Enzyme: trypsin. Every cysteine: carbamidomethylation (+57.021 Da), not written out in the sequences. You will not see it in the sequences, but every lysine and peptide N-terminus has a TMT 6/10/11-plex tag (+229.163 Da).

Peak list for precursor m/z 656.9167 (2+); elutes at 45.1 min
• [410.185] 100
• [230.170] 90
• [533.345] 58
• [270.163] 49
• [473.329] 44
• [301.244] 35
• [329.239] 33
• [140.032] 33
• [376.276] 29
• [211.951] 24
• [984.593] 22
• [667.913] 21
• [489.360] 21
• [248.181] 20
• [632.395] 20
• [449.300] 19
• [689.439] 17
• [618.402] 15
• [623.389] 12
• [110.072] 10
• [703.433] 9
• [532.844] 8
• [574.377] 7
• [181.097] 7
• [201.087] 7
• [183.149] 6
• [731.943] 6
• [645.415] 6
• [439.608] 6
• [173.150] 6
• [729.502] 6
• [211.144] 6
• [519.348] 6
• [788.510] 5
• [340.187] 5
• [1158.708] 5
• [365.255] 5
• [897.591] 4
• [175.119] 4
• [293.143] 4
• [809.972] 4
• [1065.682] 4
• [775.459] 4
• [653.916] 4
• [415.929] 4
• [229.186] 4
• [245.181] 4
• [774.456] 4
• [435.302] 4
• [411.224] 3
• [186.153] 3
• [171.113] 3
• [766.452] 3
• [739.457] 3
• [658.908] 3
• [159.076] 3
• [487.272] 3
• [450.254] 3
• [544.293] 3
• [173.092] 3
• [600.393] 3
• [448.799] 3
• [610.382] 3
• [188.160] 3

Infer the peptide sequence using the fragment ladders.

Charge 2+ and m/z 656.9167 put the neutral mass of the precursor at 1311.819 Da.

The y ladder begins at 19.018 (water plus a proton) and is read from the C-terminus:
y1 376.276: +357.258 = K(+229.16)
y2 473.329: +97.053 = P
y3 574.377: +101.048 = T
y4 645.415: +71.038 = A
y5 774.456: +129.041 = E
y7 984.593: +210.137 = possibly L/I + P (order not shown)
Gap from the last y ion to MH+: 328.23 = V with the terminal +229.16

The b-ion series, read from the N-terminus, with a start of 1.007 (one proton):
b1 329.239: +328.232 = V with the terminal +229.16
b? 739.457: +410.218 = a stretch that the mass alone does not identify
The gap from the last b ion to the whole peptide (MH+, less water) is 555.36, which corresponds to a stretch that the mass alone does not identify

These singly charged ions give only part of the sequence: V<gap 210.137>EATPK.

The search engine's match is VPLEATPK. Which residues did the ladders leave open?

The gap of 210.137 is PL, calculated 210.137.
The whole peptide comes to 1311.817 Da, against 1311.819 measured.

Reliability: 0.99
Annotated peaks:
230.170 → tag ion
301.244 → a1
329.239 → b1
340.187 → int. PLE
376.276 → y1
411.224 → int. PLEA
473.329 → y2
574.377 → y3
645.415 → y4
739.457 → b5
774.456 → y5
984.593 → y7
Probably co-isolated: AAKPAPAPTAAGSSAEVAELK [z=4] - y2 489.360, y3 618.402, y4 689.439, b3 729.502, y5 788.510, b5 897.591, b7 1065.682